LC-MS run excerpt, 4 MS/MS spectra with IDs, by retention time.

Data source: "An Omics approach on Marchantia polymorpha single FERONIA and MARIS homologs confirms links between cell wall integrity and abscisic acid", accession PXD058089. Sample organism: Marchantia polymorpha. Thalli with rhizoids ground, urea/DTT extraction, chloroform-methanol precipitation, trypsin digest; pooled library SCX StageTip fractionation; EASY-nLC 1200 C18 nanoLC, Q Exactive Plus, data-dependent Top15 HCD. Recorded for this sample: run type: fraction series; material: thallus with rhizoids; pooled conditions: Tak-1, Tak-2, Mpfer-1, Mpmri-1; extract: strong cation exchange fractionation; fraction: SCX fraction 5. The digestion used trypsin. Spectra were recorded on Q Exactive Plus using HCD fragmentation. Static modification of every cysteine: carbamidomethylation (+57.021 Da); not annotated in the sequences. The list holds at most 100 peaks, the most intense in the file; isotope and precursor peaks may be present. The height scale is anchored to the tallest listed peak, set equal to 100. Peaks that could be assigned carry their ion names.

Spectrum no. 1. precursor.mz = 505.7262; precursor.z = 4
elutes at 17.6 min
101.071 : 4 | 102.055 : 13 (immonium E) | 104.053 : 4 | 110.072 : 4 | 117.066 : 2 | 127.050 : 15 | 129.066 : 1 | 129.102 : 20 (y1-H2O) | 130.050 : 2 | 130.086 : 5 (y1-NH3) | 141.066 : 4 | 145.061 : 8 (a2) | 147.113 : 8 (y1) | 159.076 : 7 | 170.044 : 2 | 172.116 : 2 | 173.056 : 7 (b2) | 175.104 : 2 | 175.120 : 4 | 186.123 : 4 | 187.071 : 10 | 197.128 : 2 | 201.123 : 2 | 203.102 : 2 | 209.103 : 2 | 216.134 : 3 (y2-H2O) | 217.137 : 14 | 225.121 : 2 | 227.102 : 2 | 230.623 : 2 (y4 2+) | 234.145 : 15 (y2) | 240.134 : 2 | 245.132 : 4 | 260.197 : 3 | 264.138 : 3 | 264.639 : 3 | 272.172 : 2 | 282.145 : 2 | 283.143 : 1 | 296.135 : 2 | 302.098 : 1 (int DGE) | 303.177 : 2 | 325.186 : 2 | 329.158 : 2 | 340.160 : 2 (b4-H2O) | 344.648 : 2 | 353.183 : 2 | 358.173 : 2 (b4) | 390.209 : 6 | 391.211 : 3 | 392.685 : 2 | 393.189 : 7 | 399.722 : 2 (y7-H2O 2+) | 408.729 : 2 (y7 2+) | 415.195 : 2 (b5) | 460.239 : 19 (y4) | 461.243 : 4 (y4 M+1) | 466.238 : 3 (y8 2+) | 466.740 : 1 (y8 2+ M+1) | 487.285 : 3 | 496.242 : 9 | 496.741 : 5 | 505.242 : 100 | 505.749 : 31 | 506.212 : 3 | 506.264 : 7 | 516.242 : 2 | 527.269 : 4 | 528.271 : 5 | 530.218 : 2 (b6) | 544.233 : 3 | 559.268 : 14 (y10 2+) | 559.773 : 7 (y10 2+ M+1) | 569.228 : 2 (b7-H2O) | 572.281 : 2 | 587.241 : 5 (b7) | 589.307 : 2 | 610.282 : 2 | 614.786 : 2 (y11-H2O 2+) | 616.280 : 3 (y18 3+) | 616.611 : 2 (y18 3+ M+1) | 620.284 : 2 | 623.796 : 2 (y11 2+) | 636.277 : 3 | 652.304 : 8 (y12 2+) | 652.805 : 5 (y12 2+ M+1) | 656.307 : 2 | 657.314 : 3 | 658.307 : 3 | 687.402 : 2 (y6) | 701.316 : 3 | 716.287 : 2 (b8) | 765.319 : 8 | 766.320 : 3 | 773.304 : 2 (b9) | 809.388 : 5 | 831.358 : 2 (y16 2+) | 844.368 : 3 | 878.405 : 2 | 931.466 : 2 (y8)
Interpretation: GDGKGDGEGEGEDEKVPESK as its M+1 isotope, confident
Modified residues: none
Observed mass: 2018.876 Da (M+1 peak)

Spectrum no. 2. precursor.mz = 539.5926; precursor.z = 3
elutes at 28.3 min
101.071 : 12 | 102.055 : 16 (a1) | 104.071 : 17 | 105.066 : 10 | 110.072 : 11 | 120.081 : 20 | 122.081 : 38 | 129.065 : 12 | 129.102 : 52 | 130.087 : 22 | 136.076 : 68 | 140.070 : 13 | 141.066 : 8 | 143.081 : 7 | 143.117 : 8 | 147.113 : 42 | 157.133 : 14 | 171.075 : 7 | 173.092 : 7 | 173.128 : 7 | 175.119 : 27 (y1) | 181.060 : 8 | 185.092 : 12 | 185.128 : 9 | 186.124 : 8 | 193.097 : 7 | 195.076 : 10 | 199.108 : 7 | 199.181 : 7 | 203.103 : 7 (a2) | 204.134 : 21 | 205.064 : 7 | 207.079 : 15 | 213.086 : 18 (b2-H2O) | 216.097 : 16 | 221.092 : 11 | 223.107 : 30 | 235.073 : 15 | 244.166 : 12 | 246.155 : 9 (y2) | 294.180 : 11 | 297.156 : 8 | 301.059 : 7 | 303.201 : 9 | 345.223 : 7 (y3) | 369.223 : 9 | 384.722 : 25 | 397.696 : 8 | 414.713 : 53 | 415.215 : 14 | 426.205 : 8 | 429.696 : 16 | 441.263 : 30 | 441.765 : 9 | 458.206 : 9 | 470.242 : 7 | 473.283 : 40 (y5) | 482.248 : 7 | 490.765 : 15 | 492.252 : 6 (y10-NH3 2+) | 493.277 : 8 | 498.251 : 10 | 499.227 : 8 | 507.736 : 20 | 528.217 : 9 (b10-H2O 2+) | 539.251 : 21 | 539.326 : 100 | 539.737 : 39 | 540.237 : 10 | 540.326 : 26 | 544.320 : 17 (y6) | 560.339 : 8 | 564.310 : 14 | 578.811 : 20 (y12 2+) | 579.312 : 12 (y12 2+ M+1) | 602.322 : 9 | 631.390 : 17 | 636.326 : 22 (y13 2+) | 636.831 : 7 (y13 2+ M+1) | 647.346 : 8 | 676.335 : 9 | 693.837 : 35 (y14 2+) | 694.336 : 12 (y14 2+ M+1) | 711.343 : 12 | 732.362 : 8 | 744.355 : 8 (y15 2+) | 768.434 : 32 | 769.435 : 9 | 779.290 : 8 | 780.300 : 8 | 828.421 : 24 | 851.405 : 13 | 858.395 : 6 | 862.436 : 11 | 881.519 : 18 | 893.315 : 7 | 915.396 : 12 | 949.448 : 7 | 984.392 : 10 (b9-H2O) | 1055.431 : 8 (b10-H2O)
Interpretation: ETDN[Deamidated]GVRDNAAGAVAR, confident
Modified residues: deamidation on N4
Observed mass: 1615.756 Da

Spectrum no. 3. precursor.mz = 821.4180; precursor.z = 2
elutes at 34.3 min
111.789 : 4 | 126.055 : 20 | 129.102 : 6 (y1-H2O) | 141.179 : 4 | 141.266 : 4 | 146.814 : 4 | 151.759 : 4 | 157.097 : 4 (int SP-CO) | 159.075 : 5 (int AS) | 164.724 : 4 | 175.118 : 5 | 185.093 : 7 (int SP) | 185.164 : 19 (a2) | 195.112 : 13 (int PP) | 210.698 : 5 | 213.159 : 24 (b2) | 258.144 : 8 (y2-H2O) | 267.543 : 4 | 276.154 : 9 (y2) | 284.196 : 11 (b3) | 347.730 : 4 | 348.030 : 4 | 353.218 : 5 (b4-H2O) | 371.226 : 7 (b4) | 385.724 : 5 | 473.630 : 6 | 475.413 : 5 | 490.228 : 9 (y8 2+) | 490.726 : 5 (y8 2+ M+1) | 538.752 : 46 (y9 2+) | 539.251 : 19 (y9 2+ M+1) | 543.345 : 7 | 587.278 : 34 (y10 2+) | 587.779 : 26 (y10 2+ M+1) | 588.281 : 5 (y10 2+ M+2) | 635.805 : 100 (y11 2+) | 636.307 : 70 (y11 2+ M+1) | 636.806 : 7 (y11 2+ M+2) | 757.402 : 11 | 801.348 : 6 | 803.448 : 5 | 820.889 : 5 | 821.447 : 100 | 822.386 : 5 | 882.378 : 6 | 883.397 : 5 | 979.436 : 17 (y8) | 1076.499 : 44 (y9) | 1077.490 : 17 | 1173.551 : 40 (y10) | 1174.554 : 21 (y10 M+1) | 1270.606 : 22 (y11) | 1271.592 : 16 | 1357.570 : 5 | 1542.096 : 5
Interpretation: VIASPPPPPEQHDEK as its M+1 isotope, confident
Modified residues: none
Observed mass: 1640.821 Da (M+1 peak)

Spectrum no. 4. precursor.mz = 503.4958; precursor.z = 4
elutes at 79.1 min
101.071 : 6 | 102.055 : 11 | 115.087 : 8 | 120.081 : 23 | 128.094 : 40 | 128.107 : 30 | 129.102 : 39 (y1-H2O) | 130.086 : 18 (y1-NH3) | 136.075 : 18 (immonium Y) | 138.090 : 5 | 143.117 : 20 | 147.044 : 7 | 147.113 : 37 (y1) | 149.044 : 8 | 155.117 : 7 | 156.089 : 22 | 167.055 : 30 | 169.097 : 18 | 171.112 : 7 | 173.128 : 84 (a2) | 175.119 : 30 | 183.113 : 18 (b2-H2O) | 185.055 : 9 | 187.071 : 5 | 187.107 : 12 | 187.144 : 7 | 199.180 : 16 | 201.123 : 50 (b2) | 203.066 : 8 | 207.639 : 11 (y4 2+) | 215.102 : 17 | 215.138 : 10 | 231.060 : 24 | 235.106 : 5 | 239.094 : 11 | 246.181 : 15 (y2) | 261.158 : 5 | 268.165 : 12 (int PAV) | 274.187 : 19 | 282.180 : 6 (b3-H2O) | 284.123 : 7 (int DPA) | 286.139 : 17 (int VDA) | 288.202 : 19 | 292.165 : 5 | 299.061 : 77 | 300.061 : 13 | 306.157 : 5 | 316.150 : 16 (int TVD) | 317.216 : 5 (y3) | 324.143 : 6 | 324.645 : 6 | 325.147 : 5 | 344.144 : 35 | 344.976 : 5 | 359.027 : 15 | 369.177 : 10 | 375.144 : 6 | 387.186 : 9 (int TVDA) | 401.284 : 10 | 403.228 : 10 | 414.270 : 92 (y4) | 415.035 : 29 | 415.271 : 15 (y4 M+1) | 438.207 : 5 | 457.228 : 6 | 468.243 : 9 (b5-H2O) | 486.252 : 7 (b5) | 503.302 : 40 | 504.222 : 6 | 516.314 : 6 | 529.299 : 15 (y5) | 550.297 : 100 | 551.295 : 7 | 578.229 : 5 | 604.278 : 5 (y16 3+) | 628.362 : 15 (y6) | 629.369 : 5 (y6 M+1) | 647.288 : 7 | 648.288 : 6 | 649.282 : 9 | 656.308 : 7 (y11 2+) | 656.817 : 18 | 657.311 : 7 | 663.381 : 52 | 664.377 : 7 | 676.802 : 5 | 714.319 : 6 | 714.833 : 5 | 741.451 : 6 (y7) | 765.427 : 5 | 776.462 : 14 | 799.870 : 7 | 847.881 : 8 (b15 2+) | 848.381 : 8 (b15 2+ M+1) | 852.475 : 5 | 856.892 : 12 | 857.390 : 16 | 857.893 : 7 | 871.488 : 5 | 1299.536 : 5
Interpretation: VTVDAVDPYKEIVDPAVK + an iron(III) ion in place of three protons (+52.911 Da) (site open), probable
Observed mass: 2009.954 Da